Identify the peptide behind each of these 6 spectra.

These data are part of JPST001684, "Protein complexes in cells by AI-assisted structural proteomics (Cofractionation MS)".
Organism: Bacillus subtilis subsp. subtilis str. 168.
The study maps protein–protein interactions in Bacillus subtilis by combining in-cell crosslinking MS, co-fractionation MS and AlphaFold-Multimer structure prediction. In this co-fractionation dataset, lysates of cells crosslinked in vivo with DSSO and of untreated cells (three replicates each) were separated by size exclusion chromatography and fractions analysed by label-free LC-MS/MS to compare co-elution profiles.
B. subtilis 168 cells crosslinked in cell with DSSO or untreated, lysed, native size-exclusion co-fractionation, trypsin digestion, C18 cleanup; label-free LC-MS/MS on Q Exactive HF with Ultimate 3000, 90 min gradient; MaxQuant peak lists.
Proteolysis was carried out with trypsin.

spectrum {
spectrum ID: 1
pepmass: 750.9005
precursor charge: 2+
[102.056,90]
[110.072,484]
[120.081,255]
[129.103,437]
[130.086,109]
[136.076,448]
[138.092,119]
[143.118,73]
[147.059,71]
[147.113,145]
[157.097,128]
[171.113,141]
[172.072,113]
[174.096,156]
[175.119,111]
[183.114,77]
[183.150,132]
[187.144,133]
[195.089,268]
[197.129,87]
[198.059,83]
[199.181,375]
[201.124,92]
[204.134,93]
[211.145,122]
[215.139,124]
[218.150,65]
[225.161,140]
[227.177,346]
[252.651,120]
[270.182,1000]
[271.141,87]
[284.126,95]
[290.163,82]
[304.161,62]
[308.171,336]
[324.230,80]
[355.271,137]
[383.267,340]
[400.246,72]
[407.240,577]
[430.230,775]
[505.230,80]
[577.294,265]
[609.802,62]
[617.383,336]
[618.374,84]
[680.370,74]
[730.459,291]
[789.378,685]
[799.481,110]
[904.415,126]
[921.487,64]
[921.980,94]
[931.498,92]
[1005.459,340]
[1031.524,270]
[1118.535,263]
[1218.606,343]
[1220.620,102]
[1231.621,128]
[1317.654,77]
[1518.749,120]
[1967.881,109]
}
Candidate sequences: {"GVIILTDPDFPGEK": 0.99}
Precursor mass error: -0.5 ppm; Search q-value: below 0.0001; Source protein: Ribonuclease M5 (rnmV, P37547); Taxon: Bacillus subtilis
Fragment assignments:
270.18	b3
430.23	y4
789.38	y7
129.10	a2
383.27	b4
1005.46	y9
577.29	y5
1118.54	y10
120.08	imm F
147.11	y1
355.27	a4
1231.62	y11
157.10	b2
130.09	y1-NH3
284.13	internal PGE
102.06	imm E

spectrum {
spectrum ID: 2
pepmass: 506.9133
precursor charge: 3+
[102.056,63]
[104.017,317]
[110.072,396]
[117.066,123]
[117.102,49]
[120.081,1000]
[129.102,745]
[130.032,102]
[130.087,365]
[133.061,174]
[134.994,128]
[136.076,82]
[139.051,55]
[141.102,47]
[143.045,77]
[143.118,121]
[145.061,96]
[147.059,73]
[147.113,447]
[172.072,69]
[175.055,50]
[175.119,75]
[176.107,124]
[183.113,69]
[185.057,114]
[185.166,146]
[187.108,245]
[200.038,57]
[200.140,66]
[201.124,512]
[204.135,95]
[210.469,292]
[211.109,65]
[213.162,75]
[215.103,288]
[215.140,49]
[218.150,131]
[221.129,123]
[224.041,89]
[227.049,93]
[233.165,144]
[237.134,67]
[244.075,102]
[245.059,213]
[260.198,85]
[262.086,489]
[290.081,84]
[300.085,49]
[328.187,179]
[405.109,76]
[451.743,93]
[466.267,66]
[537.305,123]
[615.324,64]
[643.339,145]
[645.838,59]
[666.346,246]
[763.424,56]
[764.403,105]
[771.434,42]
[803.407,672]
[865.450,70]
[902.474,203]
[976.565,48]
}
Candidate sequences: {"DC[+71.0371]DVLVHEATFAK": 0.90}
Source protein: Ribonuclease Z (rnz, P54548); Taxon: Bacillus subtilis
Fragment assignments:
120.08	imm F
129.10	y1-H2O
803.41	y7
201.12	y2-NH3
262.09	a2
147.11	y1
110.07	imm H
130.09	y1-NH3
215.10	internal DV
666.35	y6
187.11	internal DV-CO
902.47	y8
328.19	internal DVL
185.17	internal VL-CO
218.15	y2
537.31	y5
451.74	y8++
290.08	b2
405.11	b3
213.16	internal VL
183.11	y3++
237.13	internal VH
466.27	y4
200.14	y2-H2O
102.06	imm E

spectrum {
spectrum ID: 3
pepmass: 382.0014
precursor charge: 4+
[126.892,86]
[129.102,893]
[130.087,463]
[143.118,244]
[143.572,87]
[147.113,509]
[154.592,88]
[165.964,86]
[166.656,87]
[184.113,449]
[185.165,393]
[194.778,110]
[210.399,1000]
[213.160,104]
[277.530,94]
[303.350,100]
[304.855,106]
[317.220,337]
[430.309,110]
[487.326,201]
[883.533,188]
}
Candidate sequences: {"VIKVVREITGLGLK": 0.90}
Precursor mass error: +0.1 ppm; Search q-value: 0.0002; Source protein: Large ribosomal subunit protein bL12 (rplL, P02394); Taxon: Bacillus subtilis
Fragment assignments:
129.10	y1-H2O
147.11	y1
130.09	y1-NH3
185.17	a2
317.22	y3
487.33	y5
213.16	b2

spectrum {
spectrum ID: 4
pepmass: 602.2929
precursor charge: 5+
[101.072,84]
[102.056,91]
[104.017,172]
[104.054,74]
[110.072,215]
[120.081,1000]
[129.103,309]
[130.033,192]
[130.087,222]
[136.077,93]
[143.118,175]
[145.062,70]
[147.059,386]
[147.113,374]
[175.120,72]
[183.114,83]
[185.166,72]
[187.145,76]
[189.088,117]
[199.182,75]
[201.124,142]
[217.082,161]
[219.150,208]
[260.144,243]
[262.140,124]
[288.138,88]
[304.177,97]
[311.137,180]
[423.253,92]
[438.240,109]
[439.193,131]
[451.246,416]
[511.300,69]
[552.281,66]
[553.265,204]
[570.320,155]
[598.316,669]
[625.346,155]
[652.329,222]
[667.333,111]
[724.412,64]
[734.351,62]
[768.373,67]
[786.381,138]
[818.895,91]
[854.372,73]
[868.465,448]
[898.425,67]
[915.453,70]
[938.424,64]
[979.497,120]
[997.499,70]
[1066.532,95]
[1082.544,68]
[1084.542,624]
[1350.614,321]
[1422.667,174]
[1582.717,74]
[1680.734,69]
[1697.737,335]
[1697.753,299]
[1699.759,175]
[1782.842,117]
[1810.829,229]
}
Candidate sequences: {"RFFFC[+71.0371]TDDKHVDDLLSEGSVNHQVK": 0.90}
Source protein: Adenine deaminase (adeC, P39761); Taxon: Bacillus subtilis
Fragment assignments:
120.08	imm F
598.32	b4
1084.54	y10
868.47	y8
451.25	b3
147.11	y1
1697.74	b13
1350.61	b10-H2O
129.10	y1-H2O
1810.83	b14
130.09	y1-NH3
110.07	imm H
1422.67	b24-NH3++
217.08	internal TD
625.35	y5
570.32	a4
201.12	internal LS
979.50	y9-H2O
189.09	internal TD-CO
1782.84	a14
304.18	b2
1066.53	y10-H2O
423.25	a3
102.06	imm E
101.07	imm Q
183.11	internal LS-H2O
1582.72	b12
145.06	internal GS
511.30	y4
724.41	y6
734.35	b11++

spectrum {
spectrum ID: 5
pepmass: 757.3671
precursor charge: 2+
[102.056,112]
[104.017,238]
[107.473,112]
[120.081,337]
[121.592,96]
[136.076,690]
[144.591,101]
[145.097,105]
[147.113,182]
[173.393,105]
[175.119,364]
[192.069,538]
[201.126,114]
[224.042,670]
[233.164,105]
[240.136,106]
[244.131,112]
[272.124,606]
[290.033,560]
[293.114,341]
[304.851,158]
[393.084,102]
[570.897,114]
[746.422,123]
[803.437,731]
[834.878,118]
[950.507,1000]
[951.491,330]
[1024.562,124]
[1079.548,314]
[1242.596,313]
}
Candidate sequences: {"DGVYEFGGQSVTVR": 0.90}
Precursor mass error: -0.8 ppm; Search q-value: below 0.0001; Source protein: N-acetylglucosamine-6-phosphate deacetylase (nagA, O34450); Taxon: Bacillus subtilis
Fragment assignments:
950.51	y9
803.44	y8
136.08	imm Y
272.12	b3
175.12	y1
293.11	internal YE
120.08	imm F
1079.55	y10
746.42	y7
201.13	internal VT
102.06	imm E
244.13	a3

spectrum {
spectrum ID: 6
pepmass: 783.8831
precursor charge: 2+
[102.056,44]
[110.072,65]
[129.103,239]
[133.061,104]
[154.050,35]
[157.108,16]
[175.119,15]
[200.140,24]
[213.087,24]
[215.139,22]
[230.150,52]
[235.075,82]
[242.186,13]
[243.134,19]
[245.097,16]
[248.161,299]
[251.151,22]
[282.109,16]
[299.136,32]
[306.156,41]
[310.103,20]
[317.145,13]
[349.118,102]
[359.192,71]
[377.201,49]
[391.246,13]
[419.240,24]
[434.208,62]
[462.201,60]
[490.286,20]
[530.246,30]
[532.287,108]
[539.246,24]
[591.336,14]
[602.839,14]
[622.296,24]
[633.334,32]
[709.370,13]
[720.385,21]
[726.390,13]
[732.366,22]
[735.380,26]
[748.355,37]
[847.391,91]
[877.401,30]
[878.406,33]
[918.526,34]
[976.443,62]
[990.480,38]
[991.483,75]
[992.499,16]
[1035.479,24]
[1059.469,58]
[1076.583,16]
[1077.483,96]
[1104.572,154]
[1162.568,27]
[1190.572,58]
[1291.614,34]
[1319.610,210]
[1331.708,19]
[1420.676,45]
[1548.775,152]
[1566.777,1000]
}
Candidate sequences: {"RLFDEADETLETK": 0.99}
Precursor mass error: -3.6 ppm; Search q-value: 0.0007; Source protein: Malonyl CoA-acyl carrier protein transacylase (fabD, P71019); Taxon: Bacillus subtilis
Fragment assignments:
248.16	y2
129.10	y1-H2O
1319.61	b11
532.29	b4
1077.48	b9
847.39	b7
359.19	y3-H2O
976.44	b8
1059.47	b9-H2O
1190.57	b10
230.15	y2-H2O
377.20	y3
1420.68	b12
102.06	imm E
1291.61	a11
530.25	b9-H2O++
1162.57	a10
1035.48	y9
539.25	b9++
732.37	b6
720.39	y6
490.29	y4
591.34	y5